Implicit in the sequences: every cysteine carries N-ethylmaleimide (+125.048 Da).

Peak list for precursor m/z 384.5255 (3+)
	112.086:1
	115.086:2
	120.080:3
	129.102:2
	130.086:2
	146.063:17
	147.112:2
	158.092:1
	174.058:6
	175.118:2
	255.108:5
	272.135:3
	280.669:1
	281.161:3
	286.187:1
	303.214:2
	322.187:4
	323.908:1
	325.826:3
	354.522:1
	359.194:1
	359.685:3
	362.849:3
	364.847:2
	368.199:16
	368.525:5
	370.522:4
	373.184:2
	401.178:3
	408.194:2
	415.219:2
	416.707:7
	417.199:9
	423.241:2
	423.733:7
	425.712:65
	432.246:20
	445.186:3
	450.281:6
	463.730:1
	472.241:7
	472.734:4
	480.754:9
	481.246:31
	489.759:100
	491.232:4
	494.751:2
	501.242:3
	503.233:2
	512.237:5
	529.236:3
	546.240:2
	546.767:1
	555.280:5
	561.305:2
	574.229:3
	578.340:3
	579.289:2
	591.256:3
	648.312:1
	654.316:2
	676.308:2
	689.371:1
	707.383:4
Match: [Acetyl]-MDREQFRK
Est. probability: 99%
Theoretical neutral mass: 1150.5553 Da
Precursor error: -0.6 ppm
Bonds covered: 7 of 7
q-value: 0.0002
Neutral mass: 1150.555 Da
Peak identities:
y_1 147.112
y_2 303.214
y_3 450.281
y_4 578.340
y_5 707.383
y_6++ 432.246
y_7++ 489.759
b_1 174.058
b_3 445.186
b_4 574.229
b_7++ 503.233
y_1-H2O 129.102
y_1-NH3 130.086
y_2-NH3 286.187
y_4-NH3++ 281.161
y_5-H2O 689.371
y_6-H2O++ 423.241
y_6-NH3++ 423.733
y_7-H2O++ 480.754
y_7-NH3++ 481.246
a_1 146.063
internal DR 272.135
internal DRE 401.178
internal DREQ 529.236
R-NH3 immonium 112.086
F immonium 120.080

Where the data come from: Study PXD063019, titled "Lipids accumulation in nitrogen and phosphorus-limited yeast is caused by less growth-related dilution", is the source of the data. Species in the dataset: Yarrowia lipolytica and Rhodotorula toruloides. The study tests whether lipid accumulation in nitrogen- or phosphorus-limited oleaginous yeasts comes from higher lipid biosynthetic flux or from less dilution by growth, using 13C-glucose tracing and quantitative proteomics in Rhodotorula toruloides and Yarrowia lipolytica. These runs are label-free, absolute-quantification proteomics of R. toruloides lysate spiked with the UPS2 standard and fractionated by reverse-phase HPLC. Sample conditions: strain: IFO0880; material: cells; method: label-free data-dependent acquisition, Orbitrap Fusion Lumos. The protease used was trypsin. The spectra were recorded with HCD fragmentation.